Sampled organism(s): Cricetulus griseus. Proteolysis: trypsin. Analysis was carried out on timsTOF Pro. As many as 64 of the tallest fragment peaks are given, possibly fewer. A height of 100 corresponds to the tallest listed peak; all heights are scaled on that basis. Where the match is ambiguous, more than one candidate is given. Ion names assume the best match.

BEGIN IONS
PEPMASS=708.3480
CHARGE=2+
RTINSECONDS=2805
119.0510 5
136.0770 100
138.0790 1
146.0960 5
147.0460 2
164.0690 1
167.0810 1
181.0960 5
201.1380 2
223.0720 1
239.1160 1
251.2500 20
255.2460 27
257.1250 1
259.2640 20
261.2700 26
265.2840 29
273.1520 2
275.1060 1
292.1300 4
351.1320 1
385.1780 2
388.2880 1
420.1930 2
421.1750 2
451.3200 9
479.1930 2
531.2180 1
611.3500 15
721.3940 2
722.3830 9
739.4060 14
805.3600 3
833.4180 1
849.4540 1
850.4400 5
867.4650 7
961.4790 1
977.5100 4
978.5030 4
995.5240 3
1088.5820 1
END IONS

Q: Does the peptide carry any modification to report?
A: Yes; acetylation on the N-terminus, carbamidomethylation on C7 and a TMTpro tag on K8.

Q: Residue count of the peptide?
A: The peptide has 8 residues.

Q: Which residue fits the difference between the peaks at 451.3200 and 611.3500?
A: The gap equals 160.0300 and corresponds to cysteine (C) with carbamidomethylation, which has a residue mass of 160.0306.

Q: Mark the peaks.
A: 451.3200 is y(1), 611.3500 is y(2), 739.4060 is y(3), 867.4650 is y(4), 995.5240 is y(5), 421.1750 is b(3), 721.3940 is y(3)-H2O, 722.3830 is y(3)-NH3, 849.4540 is y(4)-H2O, 850.4400 is y(4)-NH3, 978.5030 is y(5)-NH3, 275.1060 is b(2)-H2O, 531.2180 is b(4)-H2O, 257.1250 is int(QQ), 292.1300 is int(YQ), 136.0770 is Y immonium

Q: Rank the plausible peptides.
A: (ac)-SYQQQQC(cam)K(tmtpro) (confidence 99%)